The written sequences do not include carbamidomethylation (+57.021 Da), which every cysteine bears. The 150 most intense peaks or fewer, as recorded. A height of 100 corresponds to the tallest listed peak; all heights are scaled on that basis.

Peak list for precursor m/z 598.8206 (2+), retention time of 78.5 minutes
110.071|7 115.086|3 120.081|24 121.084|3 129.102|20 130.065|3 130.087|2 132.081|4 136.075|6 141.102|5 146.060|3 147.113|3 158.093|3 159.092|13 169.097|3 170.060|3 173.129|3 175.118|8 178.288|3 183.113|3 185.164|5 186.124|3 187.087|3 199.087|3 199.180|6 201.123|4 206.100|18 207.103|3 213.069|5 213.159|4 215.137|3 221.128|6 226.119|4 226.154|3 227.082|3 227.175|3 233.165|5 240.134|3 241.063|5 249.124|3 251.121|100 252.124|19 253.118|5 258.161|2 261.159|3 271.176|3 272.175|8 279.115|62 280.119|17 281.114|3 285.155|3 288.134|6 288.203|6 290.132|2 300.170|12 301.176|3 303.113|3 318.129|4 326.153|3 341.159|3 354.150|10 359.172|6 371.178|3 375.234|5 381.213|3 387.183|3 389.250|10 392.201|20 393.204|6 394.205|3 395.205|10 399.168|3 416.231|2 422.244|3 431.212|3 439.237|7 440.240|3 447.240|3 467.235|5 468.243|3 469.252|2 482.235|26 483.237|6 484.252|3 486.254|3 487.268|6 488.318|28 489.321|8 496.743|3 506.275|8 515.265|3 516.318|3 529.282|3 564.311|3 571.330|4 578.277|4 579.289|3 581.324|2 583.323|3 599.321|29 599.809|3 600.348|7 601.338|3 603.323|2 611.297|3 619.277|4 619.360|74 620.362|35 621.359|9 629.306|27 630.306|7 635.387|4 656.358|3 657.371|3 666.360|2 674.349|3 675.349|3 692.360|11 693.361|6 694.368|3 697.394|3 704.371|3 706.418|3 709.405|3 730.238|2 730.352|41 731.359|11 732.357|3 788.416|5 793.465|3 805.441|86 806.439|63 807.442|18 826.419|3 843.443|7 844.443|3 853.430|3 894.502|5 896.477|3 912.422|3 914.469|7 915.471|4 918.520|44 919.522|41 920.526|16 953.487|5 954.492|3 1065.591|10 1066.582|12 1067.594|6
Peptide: MFLWMVTRI [confident, 99%]
Calculated mass: 1195.6246 Da | Precursor error: +1.7 ppm | Share of listed intensity explained: 56% | Termini: one end was not made by the enzyme | Order not shown by the fragments: R8-I9
Marked peaks: a2 (251.121) | y6 (805.441) | y5 (619.360) | y6 isotope (806.439) | b2 (279.115) | y7 (918.520) | y7 isotope (919.522) | y5 isotope (620.362) | y4 (488.318) | imm F (120.081) | b3 (392.201) | a2 isotope (252.124) | y6 2nd isotope (807.442) | b2 isotope (280.119) | y7 2nd isotope (920.526) | imm W (159.092) | internal LW (300.170) | y3 (389.250) | y8 (1065.591) | y4 isotope (489.321) | internal LW-CO (272.175) | b3 isotope (393.204) | y2 (288.203) | internal FL-CO (233.165) | y6-NH3 (788.416) | internal WM (318.129) | internal VT (201.123) | b4 (578.277) | internal LWM (431.212) | internal FL (261.159) | internal VT-H2O (183.113) | y2-NH3 (271.176) | b3 2nd isotope (394.205) | imm F isotope (121.084) | internal FLW (447.240) | internal LW isotope (301.176) | internal VT-CO (173.129) | internal WM-CO (290.132)

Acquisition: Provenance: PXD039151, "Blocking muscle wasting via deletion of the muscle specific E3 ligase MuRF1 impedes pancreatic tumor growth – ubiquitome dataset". The sample analysed here came from Mus musculus. Experimental condition: material: tibialis anterior muscle (pooled); extract: diGly (K-ε-GG) ubiquitin remnant peptide enrichment. The proteins had been digested by trypsin. MS2 spectra: HCD, acquired on Orbitrap Fusion Lumos.